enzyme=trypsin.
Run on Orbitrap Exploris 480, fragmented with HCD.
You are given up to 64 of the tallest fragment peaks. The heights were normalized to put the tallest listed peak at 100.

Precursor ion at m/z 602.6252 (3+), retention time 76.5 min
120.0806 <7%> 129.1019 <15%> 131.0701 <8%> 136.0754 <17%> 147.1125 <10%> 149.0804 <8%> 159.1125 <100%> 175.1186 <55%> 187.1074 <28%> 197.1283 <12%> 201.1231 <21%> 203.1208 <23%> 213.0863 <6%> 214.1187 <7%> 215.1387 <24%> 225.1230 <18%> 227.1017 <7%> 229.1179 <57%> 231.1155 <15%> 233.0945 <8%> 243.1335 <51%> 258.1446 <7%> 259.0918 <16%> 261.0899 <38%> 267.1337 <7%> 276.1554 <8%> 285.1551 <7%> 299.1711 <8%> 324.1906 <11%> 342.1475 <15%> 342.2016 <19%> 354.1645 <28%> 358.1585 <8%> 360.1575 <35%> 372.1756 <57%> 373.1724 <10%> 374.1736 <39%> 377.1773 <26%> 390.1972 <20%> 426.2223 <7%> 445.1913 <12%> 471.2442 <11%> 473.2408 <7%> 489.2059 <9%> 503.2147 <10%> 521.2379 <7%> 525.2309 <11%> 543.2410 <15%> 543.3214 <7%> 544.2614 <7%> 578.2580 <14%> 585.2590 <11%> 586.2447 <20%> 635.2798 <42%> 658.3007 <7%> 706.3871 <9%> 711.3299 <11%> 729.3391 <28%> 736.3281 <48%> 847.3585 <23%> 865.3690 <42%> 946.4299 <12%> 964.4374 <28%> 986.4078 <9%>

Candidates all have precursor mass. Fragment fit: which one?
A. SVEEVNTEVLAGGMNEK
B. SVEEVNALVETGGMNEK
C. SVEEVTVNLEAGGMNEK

B, which is SVEEVNALVETGGMNEK.

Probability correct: 0.99
Labelled peaks: 147.1125 y1 | 276.1554 y2 | 390.1972 y3 | 521.2379 y4 | 578.2580 y5 | 635.2798 y6 | 736.3281 y7 | 865.3690 y8 | 964.4374 y9 | 187.1074 b2 | 445.1913 b4 | 544.2614 b5 | 658.3007 b6 | 729.3391 b7 | 129.1019 y1-H2O | 258.1446 y2-H2O | 373.1724 y3-NH3 | 360.1575 y7-NH3²⁺ | 847.3585 y8-H2O | 946.4299 y9-H2O | 711.3299 b7-H2O | 159.1125 a2 | 285.1551 VNA internal | 299.1711 NAL internal | 324.1906 LVE-H2O internal | 342.2016 LVE internal | 358.1585 VEE internal